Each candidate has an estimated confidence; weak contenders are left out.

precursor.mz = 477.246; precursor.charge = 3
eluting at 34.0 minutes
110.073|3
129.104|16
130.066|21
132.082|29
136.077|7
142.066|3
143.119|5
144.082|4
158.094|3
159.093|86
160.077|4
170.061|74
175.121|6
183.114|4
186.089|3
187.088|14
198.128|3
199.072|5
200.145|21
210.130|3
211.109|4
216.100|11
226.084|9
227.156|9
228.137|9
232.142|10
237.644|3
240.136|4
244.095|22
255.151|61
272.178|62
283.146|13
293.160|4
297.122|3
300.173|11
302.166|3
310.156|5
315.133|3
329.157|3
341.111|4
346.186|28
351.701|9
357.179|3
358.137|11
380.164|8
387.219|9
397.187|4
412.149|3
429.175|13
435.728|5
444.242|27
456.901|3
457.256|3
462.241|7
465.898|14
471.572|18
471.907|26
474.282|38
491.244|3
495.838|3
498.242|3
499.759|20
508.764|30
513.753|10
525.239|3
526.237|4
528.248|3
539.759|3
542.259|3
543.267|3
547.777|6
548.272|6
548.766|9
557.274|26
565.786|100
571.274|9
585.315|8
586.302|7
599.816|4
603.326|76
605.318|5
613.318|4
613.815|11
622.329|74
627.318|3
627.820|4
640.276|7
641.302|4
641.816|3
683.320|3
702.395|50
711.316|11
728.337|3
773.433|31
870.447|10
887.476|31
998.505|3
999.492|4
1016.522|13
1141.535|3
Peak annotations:
565.79  y10²⁺
159.09  immonium W
603.33  y5
622.33  y11²⁺
272.18  a2
702.40  y6
474.28  y4
773.43  y7
887.48  y8
508.76  y9²⁺
444.24  y8²⁺
557.27  y10-NH3²⁺
471.91  precursor-NH3³⁺ iso1
499.76  y9-H2O²⁺
471.57  precursor-NH3³⁺
1016.52  y9
711.32  b6-NH3
613.82  y11-NH3²⁺
300.17  b2
870.45  y8-NH3
387.22  y7²⁺
351.70  y6²⁺
585.32  y5-H2O
586.30  y5-NH3
640.28  b5-NH3
435.73  y8-NH3²⁺
397.19  b3-NH3
526.24  b4-NH3
999.49  y9-NH3
293.16  y5-H2O²⁺
641.30  b11-NH3²⁺
613.32  y11-H2O²⁺
543.27  b4
525.24  b4-H2O
457.26  y4-NH3
237.64  y4²⁺
302.17  y5²⁺
728.34  b6
998.51  y9-H2O
First choice: WLNENAVEKVN[+0.9840]I (confidence 90%)
Modifications: deamidation on N11 | Elemental formula: C64H100N16O21 | Matched intensity: 59% | Bonds covered: 8 of 11 | Precursor neutral mass: 1428.716 Da

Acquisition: The biological material was derived from Homo sapiens. Peptides were fragmented with HCD.